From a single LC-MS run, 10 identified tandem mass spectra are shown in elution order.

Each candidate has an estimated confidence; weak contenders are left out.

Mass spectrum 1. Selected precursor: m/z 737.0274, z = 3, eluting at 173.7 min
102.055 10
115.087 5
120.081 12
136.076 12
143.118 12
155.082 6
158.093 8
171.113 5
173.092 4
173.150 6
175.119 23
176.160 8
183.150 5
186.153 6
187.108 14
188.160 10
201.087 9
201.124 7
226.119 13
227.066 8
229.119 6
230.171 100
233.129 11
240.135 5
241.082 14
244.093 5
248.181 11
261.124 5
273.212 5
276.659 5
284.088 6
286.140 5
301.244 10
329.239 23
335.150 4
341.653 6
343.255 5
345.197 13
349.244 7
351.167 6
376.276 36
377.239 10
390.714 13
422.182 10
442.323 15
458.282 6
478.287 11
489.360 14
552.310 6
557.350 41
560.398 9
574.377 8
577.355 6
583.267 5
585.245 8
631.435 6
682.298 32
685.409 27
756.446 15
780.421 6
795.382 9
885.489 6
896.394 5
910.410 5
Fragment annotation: 175.119 y1 +R; 335.150 y2 +C[+57.0215]; 422.182 y3 +S; 585.245 y4 +Y; 682.298 y5 +P; 341.653 y5^2; 795.382 y6 +L; 910.410 y7 +D; 329.239 b1 +[+229.1629]-V; 442.323 b2 +L; 557.350 b3 +D; 685.409 b4 +Q; 756.446 b5 +A; 885.489 b6 +E; 158.093 y1-NH3; 301.244 a1; 286.140 int. DGI; 102.055 imm. E; 136.076 imm. Y; 230.171 intact tag
Candidate sequences:
1. [+229.1629]-VLDQAEEDGIDLPYSC[+57.0215]R	0.99

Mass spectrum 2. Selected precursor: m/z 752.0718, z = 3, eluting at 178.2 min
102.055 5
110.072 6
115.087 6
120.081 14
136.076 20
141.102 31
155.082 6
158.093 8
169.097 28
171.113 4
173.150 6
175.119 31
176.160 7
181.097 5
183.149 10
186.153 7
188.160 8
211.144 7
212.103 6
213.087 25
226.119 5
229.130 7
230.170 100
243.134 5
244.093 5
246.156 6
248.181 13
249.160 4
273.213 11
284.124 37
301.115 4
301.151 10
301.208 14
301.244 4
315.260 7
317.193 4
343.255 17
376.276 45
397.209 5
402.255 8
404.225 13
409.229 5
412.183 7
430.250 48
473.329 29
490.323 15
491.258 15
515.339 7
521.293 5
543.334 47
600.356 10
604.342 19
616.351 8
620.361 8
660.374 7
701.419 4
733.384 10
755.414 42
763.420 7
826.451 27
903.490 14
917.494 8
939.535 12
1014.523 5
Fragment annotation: 175.119 y1 +R; 246.156 y2 +A; 317.193 y3 +A; 404.225 y4 +S; 491.258 y5 +S; 604.342 y6 +L; 733.384 y7 +E; 903.490 y9 +GL; 301.208 b1 +[+229.1629]-A; 430.250 b2 +E; 543.334 b3 +L; 755.414 b5 +PD; 826.451 b6 +A; 939.535 b7 +L; 158.093 y1-NH3; 229.130 y2-NH3; 1014.523 y10-NH3; 273.213 a1; 402.255 a2; 515.339 a3; 284.124 int. PDA; 301.115 int. DQG; 397.209 int. LPDA; 412.183 int. PADQ; 102.055 imm. E; 230.170 intact tag
Candidate sequences:
1. [+229.1629]-AELPDALPADQGLELSSAAR as its M+1 isotope	0.99

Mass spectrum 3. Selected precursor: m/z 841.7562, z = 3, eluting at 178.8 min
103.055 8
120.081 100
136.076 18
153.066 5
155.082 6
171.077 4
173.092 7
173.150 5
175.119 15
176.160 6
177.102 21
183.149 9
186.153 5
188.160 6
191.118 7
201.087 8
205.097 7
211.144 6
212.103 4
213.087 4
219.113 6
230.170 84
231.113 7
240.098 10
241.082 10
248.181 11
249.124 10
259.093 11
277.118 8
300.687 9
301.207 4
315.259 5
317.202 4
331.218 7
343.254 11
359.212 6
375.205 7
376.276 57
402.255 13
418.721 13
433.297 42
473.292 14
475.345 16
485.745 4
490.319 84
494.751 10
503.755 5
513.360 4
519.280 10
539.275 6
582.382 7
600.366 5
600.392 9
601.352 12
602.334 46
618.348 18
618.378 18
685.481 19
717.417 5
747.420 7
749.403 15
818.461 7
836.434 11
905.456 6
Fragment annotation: 376.276 y1 +K[+229.1629]; 433.297 y2 +G; 490.319 y3 +G; 618.378 y4 +Q; 747.420 y5 +E; 818.461 y6 +A; 331.218 b1 +[+229.1629]-T; 402.255 b2 +A; 473.292 b3 +A; 602.334 b4 +E; 749.403 b5 +F; 836.434 b6 +S; 600.366 y4-H2O; 601.352 y4-NH3; 539.275 y8-NH3^2; 905.456 b7-H2O; 155.082 int. TA-H2O; 173.092 int. TA; 177.102 int. GF-CO; 191.118 int. FA-CO; 201.087 int. AE; 205.097 int. GF; 219.113 int. FA; 241.082 int. EE-H2O; 249.124 int. EF-CO; 259.093 int. EE; 277.118 int. EF; 120.081 imm. F; 230.170 intact tag
Candidate sequences:
1. [+229.1629]-TAAEFSSTAGFEEFAEQGGK[+229.1629] as its M+1 isotope	0.99

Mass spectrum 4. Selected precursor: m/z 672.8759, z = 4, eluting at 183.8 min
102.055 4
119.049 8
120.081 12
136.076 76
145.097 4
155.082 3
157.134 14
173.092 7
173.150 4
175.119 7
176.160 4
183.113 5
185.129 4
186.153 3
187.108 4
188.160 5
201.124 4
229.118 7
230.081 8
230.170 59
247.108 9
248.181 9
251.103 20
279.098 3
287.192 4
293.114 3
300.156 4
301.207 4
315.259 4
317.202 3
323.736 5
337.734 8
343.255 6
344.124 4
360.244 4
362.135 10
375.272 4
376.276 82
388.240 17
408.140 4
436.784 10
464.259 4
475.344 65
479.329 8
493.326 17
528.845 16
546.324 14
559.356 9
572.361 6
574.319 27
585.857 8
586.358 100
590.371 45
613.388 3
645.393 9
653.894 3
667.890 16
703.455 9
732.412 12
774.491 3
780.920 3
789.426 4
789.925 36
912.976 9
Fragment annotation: 376.276 y1 +K[+229.1629]; 475.344 y2 +V; 590.371 y3 +D; 703.455 y4 +L; 774.491 y5 +A; 317.202 b1 +[+229.1629]-S; 337.734 b2^2 +K[+229.1629]; 436.784 b4^2 +PT; 493.326 b5^2 +L; 528.845 b6^2 +A; 586.358 b7^2 +D; 667.890 b8^2 +Y; 732.412 b9^2 +E; 789.925 b10^2 +D; 572.361 y3-H2O; 546.324 y8-H2O^2; 780.920 b10-H2O^2; 912.976 b12-H2O^2; 145.097 int. TA-CO; 155.082 int. TA-H2O; 157.134 int. LA-CO; 173.092 int. TA; 185.129 int. LA; 201.124 int. LD-CO; 229.118 int. LD; 251.103 int. DY-CO; 279.098 int. DY; 293.114 int. YE; 300.156 int. LAD; 408.140 int. DYE; 102.055 imm. E; 136.076 imm. Y; 230.170 intact tag
Candidate sequences:
1. [+229.1629]-SK[+229.1629]PTLADYEDYTAALDVK[+229.1629] as its M+1 isotope	0.99

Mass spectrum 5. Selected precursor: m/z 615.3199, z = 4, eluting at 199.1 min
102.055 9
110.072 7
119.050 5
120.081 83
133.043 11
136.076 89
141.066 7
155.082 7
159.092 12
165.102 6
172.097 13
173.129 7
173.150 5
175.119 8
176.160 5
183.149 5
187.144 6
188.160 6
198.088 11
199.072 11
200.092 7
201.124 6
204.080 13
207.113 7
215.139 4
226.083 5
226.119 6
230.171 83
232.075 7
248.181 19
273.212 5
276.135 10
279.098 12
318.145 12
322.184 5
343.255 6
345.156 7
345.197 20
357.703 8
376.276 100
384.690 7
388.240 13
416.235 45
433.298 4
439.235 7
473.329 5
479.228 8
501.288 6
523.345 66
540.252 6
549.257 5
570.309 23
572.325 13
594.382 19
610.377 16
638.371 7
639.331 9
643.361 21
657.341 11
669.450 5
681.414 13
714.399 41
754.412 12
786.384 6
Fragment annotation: 376.276 y1 +K[+229.1629]; 523.345 y2 +F; 594.382 y3 +A; 754.412 y4 +C[+57.0215]; 345.197 b1 +[+229.1629]-D; 416.235 b2 +A; 570.309 b4 +PG; 657.341 b5 +S; 786.384 b6 +E; 639.331 b5-H2O; 388.240 a2; 226.119 int. APG; 102.055 imm. E; 120.081 imm. F; 133.043 imm. C(cam); 230.171 intact tag
Candidate sequences:
1. [+229.1629]-DAPGSENGTGLFQSIC[+57.0215]AFK[+229.1629] as its M+1 isotope	0.99

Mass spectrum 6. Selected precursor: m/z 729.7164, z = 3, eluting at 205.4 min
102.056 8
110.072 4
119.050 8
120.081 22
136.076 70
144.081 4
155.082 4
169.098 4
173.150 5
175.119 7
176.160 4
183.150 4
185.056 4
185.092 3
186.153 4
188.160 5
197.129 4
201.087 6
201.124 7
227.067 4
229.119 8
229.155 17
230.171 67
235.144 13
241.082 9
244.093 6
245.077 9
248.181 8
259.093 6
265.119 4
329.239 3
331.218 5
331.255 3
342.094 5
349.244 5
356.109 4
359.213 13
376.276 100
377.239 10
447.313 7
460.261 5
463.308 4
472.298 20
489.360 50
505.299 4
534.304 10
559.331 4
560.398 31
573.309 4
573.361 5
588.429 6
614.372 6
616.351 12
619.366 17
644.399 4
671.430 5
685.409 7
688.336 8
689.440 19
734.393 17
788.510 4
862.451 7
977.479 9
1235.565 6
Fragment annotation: 376.276 y1 +K[+229.1629]; 489.360 y2 +L; 560.398 y3 +A; 689.440 y4 +E; 788.510 y5 +V; 359.213 b1 +[+229.1629]-E; 472.298 b2 +L; 619.366 b3 +F; 734.393 b4 +D; 862.451 b5 +Q; 977.479 b6 +D; 1235.565 b8 +EE; 671.430 y4-H2O; 331.218 a1; 201.087 int. EA; 201.124 int. VE-CO; 227.067 int. DE-H2O; 229.119 int. VE; 241.082 int. EE-H2O; 244.093 int. DQ; 245.077 int. DE; 259.093 int. EE; 102.056 imm. E; 120.081 imm. F; 136.076 imm. Y; 230.171 intact tag
Candidate sequences:
1. [+229.1629]-ELFDQDEEYVEALK[+229.1629] as its M+1 isotope	0.99

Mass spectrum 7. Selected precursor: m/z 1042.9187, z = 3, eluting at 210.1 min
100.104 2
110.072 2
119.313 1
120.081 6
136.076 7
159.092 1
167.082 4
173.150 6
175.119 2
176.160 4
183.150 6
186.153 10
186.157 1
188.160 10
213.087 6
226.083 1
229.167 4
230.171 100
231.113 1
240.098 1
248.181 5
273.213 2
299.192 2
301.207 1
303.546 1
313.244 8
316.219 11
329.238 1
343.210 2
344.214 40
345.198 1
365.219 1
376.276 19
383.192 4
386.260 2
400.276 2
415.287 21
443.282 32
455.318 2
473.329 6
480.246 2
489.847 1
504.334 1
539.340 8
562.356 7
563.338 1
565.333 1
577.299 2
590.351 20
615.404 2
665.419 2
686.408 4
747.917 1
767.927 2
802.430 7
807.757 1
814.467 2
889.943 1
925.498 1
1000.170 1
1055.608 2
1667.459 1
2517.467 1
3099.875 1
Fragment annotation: 376.276 y1 +K[+229.1629]; 539.340 y2 +Y; 686.408 y3 +F; 814.467 y4 +Q; 1055.608 y6 +LQ; 767.927 y11^2; 344.214 b1 +[+229.1629]-N; 443.282 b2 +V; 590.351 b3 +F; 802.430 b5 +PD; 747.917 b9^2; 925.498 y5-NH3; 316.219 a1; 415.287 a2; 562.356 a3; 213.087 int. PD; 365.219 int. PPIG; 383.192 int. PIGD; 455.318 int. K[+229.1629]P; 480.246 int. PPIGD; 577.299 int. PPPIGD; 120.081 imm. F; 136.076 imm. Y; 230.171 intact tag
Candidate sequences:
1. [+229.1629]-NVFPDYATK[+229.1629]PPPIGDLQQFYK[+229.1629] as its M+1 isotope	0.99

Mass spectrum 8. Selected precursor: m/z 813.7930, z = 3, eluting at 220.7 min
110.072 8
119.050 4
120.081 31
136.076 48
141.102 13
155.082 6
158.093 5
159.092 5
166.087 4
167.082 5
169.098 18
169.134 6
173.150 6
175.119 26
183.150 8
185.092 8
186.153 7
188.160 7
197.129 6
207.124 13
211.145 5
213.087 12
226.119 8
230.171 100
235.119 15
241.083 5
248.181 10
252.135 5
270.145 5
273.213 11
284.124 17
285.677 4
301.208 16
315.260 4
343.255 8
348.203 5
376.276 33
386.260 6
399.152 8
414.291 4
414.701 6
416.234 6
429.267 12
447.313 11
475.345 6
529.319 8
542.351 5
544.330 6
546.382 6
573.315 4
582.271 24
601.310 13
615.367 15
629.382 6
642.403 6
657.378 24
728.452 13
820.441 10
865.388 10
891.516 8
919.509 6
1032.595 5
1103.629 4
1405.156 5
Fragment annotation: 175.119 y1 +R; 582.271 y4 +FME; 865.388 y7 +PAD; 301.208 b1 +[+229.1629]-A; 429.267 b2 +Q; 542.351 b3 +L; 657.378 b4 +D; 820.441 b5 +Y; 919.509 b6 +V; 1032.595 b7 +L; 1103.629 b8 +A; 158.093 y1-NH3; 273.213 a1; 629.382 a4; 891.516 a6; 284.124 int. PAD; 120.081 imm. F; 136.076 imm. Y; 230.171 intact tag
Candidate sequences:
1. [+229.1629]-AQLDYVLALK[+229.1629]PADFMER as its M+1 isotope	0.99

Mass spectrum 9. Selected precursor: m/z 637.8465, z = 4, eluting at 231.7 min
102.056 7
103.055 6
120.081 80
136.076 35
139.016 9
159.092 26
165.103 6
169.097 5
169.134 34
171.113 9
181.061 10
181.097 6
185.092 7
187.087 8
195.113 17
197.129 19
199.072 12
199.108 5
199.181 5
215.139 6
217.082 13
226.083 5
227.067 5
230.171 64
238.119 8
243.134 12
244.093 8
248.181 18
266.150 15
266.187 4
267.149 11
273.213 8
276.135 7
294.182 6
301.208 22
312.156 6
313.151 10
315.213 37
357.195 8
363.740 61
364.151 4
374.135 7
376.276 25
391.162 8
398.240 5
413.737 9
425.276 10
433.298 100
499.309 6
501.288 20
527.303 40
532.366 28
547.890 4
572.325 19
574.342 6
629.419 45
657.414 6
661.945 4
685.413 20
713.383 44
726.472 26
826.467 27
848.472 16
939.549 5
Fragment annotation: 376.276 y1 +K[+229.1629]; 433.298 y2 +G; 532.366 y3 +V; 629.419 y4 +P; 315.213 y4^2; 726.472 y5 +P; 363.740 y5^2; 301.208 b1 +[+229.1629]-A; 527.303 b3 +PE; 713.383 b4 +W; 826.467 b5 +L; 939.549 b6 +L; 273.213 a1; 499.309 a3; 169.134 int. PV-CO; 195.113 int. PP; 197.129 int. PV; 199.072 int. ES-H2O; 215.139 int. LE-CO; 217.082 int. ES; 243.134 int. LE; 244.093 int. QD; 276.135 int. FQ; 294.182 int. PPV; 364.151 int. SEF; 391.162 int. FQD; 102.056 imm. E; 120.081 imm. F; 159.092 imm. W; 230.171 intact tag
Candidate sequences:
1. [+229.1629]-APEWLLESEFFQDPPVGK[+229.1629] as its M+1 isotope	0.99

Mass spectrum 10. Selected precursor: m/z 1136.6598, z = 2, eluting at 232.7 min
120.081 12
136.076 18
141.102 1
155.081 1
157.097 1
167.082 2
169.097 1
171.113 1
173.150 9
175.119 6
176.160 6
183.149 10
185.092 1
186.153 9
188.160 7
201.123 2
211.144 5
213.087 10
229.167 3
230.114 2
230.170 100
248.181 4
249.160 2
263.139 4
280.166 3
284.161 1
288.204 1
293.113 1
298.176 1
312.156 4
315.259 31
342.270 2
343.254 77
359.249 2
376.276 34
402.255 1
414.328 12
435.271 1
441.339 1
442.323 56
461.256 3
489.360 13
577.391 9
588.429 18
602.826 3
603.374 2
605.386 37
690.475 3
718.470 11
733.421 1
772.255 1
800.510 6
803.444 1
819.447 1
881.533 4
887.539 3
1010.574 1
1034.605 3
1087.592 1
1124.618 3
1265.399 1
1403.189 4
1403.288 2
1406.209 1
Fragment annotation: 376.276 y1 +K[+229.1629]; 489.360 y2 +L; 588.429 y3 +V; 800.510 y5 +PD; 887.539 y6 +S; 1034.605 y7 +F; 343.254 b1 +[+229.1629]-L; 442.323 b2 +V; 605.386 b3 +Y; 718.470 b4 +I; 881.533 b5 +Y; 1010.574 b6 +E; 1124.618 b8 +GG; 359.249 y1-NH3; 315.259 a1; 414.328 a2; 577.391 a3; 690.475 a4; 157.097 int. SP-CO; 167.082 int. SP-H2O; 171.113 int. GI; 185.092 int. SP; 213.087 int. PD; 263.139 int. VY; 293.113 int. YE; 312.156 int. PDV; 120.081 imm. F; 136.076 imm. Y; 230.170 intact tag
Candidate sequences:
1. [+229.1629]-LVYIYEGGIFSPDVLK[+229.1629] as its M+1 isotope	0.99

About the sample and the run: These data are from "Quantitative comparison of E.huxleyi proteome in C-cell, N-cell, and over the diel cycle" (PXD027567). Sample from Emiliania huxleyi. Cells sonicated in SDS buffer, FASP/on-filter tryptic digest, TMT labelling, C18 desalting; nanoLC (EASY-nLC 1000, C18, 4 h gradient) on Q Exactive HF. Digestion of the proteins employed trypsin. Precursors were fragmented using HCD; instrument: Q Exactive HF.